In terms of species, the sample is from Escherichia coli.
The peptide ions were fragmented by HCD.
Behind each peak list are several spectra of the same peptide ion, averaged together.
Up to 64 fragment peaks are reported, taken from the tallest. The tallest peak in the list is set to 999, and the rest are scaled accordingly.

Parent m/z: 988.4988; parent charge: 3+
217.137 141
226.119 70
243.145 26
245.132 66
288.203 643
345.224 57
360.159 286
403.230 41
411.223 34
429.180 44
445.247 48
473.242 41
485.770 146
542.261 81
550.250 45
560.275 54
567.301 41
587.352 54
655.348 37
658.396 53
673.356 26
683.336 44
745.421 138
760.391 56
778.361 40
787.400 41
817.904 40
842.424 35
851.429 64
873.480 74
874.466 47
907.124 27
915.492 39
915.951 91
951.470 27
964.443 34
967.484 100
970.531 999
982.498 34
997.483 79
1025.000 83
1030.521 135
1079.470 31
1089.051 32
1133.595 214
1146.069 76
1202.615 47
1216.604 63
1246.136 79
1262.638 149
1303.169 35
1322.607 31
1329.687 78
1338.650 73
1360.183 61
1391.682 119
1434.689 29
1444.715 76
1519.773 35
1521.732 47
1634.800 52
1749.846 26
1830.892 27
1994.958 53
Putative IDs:
#1 LMDLSINKN[Deamidated]WIDKEEYPQSAAIDLR | 99%
Modified residues: deamidation on N9 | Molecular formula: C131H207N33O43S | Bonds covered: 20 of 24
Fragment matches: 288.203 is y2; 403.230 is y3; 587.352 is y5; 745.421 is y7; 873.480 is y8; 970.531 is y9; 485.770 is y9^2; 1133.595 is y10; 567.301 is y10^2; 1262.638 is y11; 1391.682 is y12; 1519.773 is y13; 760.391 is y13^2; 1634.800 is y14; 817.904 is y14^2; 967.484 is y16^2; 1025.000 is y17^2; 1089.051 is y18^2; 1146.069 is y19^2; 1202.615 is y20^2; 1246.136 is y21^2; 1360.183 is y23^2; 907.124 is y23^3; 245.132 is b2; 360.159 is b3; 473.242 is b4; 560.275 is b5; 673.356 is b6; 787.400 is b7; 915.492 is b8; 1030.521 is b9; 1216.604 is b10; 1329.687 is b11; 1444.715 is b12; 851.429 is b14^2; 1830.892 is b15; 915.951 is b15^2; 997.483 is b16^2; 1338.650 is b23^2; 542.261 is b5-18; 655.348 is b6-18; 842.424 is b14-18^2; 217.137 is a2; 445.247 is a4; 982.498 is precursor-18^3; 226.119 is internal-PQ; 243.145 is internal-NK; 550.250 is internal-KEEY